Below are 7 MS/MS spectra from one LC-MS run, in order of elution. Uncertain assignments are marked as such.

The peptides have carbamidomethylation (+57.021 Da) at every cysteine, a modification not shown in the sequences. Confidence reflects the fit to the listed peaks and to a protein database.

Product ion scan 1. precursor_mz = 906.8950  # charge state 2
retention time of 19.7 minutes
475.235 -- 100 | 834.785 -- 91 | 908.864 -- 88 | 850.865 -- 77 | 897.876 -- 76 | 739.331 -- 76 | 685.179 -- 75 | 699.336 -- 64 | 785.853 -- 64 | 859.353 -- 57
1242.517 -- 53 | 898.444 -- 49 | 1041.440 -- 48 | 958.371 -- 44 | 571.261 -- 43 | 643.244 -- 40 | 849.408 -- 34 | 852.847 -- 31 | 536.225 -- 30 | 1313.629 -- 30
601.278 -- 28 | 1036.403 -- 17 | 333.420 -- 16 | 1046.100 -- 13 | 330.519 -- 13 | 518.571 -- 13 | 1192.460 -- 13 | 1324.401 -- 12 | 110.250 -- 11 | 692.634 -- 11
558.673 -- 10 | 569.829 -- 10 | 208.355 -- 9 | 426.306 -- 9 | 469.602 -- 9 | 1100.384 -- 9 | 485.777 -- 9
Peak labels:
y4	475.235
b7	699.336
b8-NH3	739.331
precursor-H2O(2+)	897.876
y8	958.371
y11	1242.517
Putative peptide: GPEVTSQGVQTSS(ph)PACK (65%); else GPEVTSQGVQTS(ph)SPACK (20%)

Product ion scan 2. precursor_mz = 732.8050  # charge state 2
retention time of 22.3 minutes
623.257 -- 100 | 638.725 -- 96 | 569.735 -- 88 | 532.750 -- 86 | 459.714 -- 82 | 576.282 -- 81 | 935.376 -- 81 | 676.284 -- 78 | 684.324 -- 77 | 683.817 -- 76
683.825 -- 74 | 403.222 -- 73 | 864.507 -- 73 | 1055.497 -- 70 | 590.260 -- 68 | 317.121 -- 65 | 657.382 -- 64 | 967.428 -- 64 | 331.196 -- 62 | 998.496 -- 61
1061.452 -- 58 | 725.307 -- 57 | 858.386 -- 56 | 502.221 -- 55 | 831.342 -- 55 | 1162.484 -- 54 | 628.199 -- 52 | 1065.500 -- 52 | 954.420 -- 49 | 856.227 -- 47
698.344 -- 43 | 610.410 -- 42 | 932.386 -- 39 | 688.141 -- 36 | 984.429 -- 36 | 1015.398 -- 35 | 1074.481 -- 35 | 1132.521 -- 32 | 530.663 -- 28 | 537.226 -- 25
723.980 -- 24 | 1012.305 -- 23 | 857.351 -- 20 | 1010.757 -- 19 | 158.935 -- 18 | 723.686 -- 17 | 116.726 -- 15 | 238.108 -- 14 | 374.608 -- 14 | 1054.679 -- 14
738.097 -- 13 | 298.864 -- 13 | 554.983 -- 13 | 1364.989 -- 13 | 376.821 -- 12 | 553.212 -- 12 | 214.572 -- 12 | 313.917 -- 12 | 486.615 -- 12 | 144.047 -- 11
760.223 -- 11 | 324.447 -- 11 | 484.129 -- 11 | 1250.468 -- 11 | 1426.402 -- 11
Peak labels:
y3	403.222
y10-H3PO4(2+)	532.750
b5	537.226
b6-H2O	590.260
y11-H2O(2+)	623.257
precursor-H3PO4(2+)	683.817
precursor-H3PO4(2+) iso1	684.324
y7	857.351
y9	1015.398
y10	1162.484
Putative peptide: NSTFSAS(ph)GETVER (75%); else NSTFS(ph)ASGETVER (10%)

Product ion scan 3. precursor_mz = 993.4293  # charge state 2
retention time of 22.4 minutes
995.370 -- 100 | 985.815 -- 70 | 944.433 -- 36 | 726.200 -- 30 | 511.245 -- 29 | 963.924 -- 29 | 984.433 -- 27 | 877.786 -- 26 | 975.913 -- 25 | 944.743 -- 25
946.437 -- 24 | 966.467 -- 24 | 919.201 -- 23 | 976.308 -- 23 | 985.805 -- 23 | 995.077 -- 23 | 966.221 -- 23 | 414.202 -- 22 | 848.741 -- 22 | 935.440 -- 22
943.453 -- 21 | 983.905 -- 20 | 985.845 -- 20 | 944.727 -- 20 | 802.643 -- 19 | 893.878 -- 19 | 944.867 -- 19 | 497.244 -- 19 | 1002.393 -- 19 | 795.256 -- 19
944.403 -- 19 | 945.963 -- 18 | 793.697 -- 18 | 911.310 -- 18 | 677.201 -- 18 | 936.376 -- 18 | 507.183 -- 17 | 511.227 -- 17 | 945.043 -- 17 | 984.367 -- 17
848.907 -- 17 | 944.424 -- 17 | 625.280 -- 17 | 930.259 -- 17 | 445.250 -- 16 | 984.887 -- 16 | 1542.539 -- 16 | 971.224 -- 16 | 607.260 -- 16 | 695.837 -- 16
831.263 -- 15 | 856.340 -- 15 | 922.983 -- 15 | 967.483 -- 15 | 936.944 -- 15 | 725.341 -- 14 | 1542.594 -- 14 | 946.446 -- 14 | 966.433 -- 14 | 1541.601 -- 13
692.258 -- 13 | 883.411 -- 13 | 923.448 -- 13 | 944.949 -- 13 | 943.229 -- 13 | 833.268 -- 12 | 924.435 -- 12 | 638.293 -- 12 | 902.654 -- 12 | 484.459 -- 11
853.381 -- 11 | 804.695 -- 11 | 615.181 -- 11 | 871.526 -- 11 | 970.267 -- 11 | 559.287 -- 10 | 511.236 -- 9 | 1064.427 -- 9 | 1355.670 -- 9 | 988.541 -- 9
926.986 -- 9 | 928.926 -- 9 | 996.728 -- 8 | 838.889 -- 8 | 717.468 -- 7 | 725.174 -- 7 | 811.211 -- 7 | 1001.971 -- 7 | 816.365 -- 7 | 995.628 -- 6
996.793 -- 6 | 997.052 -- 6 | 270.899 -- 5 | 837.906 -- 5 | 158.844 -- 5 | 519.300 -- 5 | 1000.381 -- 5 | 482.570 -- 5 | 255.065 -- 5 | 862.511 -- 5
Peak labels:
b4	511.236
y5-H3PO4	607.260
y11-H3PO4(2+)	625.280
b7	883.411
precursor-H3PO4(2+)	944.433
b8-H2O	966.433
b8	984.433
y8	1002.393
Putative peptide: MHIEKDETPLST(ph)PT(ph)AR (50%); else MHIEKDETPLS(ph)T(ph)PTAR (15%); else MHIEKDETPLS(ph)TPT(ph)AR (15%)

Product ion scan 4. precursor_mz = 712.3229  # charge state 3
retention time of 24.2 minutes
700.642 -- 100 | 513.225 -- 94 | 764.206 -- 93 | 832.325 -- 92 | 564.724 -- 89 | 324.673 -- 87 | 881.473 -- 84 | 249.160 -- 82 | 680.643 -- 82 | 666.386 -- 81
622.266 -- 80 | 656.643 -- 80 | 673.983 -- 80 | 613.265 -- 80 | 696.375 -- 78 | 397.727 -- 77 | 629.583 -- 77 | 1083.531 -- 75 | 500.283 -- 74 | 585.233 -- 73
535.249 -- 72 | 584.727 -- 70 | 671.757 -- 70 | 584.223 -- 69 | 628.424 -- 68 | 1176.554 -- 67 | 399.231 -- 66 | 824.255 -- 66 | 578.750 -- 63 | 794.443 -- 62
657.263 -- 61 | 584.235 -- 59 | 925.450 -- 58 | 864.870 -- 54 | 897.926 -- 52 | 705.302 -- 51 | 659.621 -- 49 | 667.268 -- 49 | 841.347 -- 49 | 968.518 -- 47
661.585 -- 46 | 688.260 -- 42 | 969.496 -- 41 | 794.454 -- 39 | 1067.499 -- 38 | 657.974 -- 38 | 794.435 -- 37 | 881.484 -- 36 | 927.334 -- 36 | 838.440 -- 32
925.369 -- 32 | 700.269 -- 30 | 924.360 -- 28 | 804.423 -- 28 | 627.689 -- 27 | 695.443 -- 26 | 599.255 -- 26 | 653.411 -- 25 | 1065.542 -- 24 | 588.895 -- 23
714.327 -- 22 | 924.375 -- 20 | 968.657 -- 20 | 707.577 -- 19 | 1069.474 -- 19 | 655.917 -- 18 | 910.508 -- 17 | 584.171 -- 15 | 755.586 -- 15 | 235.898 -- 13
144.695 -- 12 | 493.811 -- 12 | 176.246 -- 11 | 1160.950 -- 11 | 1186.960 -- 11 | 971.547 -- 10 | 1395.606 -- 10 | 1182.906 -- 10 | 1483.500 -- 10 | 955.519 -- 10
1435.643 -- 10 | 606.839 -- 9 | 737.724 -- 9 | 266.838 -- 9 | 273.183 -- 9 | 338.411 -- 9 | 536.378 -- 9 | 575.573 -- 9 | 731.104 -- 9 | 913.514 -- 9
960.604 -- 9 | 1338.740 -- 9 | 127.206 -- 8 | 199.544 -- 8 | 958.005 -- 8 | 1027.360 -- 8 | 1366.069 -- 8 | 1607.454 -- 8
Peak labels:
y7(2+)	397.727
b3	399.231
b4	500.283
b9-H3PO4(2+)	535.249
b10-H3PO4(2+)	578.750
b9(2+)	584.223
b9(2+) iso1	584.727
b9(2+) iso2	585.233
b11-H3PO4(2+)	622.266
b5	667.268
y7	794.443
y8	881.473
y16-H3PO4(2+)	897.926
b7	924.360
b7 iso1	925.369
y9	968.518
y10-H2O	1065.542
b9-H3PO4	1069.474
y10	1083.531
Putative peptide: LERTS(ph)PCQDSSVNYGITK (98%)

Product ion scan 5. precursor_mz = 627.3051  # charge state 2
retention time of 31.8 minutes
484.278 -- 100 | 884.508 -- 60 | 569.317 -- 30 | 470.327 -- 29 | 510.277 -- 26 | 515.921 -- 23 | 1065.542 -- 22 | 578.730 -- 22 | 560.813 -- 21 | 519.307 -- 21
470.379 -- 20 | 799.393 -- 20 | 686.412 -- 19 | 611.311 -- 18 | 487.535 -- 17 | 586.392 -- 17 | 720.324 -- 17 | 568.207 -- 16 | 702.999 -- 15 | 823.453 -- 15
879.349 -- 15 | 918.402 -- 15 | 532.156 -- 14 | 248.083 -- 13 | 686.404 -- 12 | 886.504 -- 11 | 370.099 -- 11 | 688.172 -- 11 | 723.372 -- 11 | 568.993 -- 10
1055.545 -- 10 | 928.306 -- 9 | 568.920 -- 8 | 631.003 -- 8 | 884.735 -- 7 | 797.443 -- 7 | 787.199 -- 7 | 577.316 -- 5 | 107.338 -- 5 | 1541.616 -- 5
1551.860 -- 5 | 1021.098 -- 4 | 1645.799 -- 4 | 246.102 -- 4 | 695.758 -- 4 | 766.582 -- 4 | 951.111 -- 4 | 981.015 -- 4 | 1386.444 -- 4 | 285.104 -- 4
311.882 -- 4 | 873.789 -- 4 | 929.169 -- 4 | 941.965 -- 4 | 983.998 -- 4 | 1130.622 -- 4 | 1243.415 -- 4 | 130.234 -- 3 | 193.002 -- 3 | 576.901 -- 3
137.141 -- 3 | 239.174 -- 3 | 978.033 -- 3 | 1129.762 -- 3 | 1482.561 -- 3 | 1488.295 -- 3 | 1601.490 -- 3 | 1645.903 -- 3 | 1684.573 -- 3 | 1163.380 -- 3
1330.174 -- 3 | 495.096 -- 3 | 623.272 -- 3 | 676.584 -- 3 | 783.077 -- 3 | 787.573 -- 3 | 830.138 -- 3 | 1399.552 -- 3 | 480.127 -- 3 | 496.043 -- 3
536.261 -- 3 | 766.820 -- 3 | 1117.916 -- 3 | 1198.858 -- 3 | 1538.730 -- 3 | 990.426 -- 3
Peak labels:
b3	370.099
y4	470.327
y9-H3PO4(2+)	484.278
b5	568.207
y6	686.412
b8-H3PO4	799.393
b8-H2O	879.349
y8	884.508
y9	1065.542
Putative peptide: TST(ph)PTTDLPIK (90%)

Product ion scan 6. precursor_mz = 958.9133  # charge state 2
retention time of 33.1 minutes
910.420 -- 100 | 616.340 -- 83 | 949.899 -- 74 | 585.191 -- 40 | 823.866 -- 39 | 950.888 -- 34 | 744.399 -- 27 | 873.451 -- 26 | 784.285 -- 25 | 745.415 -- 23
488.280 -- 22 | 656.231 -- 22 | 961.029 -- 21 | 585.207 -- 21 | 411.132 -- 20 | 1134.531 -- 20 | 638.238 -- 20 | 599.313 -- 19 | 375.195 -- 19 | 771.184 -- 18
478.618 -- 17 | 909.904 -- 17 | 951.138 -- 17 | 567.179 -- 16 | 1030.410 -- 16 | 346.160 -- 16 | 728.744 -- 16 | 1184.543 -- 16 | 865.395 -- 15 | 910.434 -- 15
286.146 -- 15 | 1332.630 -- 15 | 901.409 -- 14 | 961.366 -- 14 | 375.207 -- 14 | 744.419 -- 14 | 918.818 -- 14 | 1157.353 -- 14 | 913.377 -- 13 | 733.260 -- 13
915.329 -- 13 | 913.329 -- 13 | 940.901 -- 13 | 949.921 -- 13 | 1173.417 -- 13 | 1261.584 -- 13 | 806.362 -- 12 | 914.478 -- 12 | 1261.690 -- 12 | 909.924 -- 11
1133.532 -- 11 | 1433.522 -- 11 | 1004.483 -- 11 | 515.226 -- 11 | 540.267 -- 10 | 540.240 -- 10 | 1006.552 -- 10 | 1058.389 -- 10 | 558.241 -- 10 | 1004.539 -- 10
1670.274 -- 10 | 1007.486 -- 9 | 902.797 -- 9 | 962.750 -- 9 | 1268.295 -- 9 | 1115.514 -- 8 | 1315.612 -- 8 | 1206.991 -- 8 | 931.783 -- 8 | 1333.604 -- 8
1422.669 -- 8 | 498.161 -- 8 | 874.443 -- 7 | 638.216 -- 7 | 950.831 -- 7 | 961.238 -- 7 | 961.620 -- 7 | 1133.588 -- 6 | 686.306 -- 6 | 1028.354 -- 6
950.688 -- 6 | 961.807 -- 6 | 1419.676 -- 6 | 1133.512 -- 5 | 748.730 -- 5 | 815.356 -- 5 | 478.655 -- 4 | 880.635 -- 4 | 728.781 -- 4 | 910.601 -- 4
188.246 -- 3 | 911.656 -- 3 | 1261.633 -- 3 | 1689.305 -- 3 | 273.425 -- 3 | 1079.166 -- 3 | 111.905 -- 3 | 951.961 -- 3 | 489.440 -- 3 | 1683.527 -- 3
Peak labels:
y2-H2O	286.146
y3	375.195
b4	411.132
y4	488.280
b5	498.161
b7-H3PO4	558.241
b6-H2O	567.179
b6	585.191
y5-NH3	599.313
y5	616.340
b7-H2O	638.216
b7	656.231
b8-H3PO4	686.306
y6	744.399
b8	784.285
b9-H3PO4	815.356
y15-H3PO4(2+)	823.866
y7	873.451
precursor-H3PO4(2+)	909.924
precursor-H3PO4(2+) iso1	910.434
b9	913.329
precursor-H2O(2+)	949.899
y8	1004.483
y9-H2O	1115.514
y9	1133.532
b11	1173.417
y10	1261.584
y11-NH3	1315.612
y11	1332.630
y12	1419.676
Putative peptide: ATAS(ph)SSAQEMEQQLAER (85%); else AT(ph)ASSSAQEMEQQLAER (5%); else ATASS(ph)SAQEMEQQLAER (5%)

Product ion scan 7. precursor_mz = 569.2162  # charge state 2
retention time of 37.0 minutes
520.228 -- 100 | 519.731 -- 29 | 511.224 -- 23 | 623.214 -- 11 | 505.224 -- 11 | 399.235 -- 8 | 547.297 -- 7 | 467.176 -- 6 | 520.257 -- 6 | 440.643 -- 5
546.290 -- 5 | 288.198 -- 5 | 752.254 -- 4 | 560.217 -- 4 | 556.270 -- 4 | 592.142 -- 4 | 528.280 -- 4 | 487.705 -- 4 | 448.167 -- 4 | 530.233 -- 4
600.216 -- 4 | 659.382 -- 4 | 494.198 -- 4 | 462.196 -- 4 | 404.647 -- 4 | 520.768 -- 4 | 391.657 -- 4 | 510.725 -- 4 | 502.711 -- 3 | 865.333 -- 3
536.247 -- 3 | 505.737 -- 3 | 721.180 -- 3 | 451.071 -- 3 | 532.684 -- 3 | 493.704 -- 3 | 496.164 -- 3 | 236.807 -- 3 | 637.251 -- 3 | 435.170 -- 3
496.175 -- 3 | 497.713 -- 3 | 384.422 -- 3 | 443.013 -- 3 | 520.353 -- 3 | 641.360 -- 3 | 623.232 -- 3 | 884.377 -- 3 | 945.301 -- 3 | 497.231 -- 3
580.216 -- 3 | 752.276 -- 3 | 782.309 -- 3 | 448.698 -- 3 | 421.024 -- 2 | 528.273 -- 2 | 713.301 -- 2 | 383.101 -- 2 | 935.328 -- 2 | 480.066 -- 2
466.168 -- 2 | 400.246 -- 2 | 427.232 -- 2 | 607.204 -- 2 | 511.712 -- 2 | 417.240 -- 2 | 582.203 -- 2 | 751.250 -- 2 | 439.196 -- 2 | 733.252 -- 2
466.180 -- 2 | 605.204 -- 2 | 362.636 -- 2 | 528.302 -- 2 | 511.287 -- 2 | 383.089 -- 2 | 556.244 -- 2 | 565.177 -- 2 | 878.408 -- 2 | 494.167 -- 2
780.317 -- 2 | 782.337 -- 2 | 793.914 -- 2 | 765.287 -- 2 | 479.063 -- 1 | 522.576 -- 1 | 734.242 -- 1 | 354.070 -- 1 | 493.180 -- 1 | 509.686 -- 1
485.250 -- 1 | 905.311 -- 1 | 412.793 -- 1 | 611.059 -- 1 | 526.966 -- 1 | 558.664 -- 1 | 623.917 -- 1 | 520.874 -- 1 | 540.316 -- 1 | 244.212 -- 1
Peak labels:
y2	288.198
y6-H3PO4(2+)	391.657
y3-H2O	399.235
y3	417.240
y6(2+)	440.643
b4-H3PO4	494.167
precursor-H3PO4(2+)	520.228
y4-H2O	528.280
y4	546.290
precursor-H2O(2+)	560.217
b4	592.142
b5-H3PO4	623.214
y5	713.301
b5	721.180
b6-H3PO4	752.254
y6-H3PO4	782.309
b7-H3PO4	865.333
b7-H2O	945.301
Putative peptide: RTS(ph)S(ph)EELR (55%); else RT(ph)SS(ph)EELR (25%); else RT(ph)S(ph)SEELR (10%)

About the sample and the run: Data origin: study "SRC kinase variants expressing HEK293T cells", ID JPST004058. Origin (species): Homo sapiens. The sample: strain: HEK293T; material: cell lysate; extract: TiO2 phosphopeptide enrichment. Enzyme: trypsin.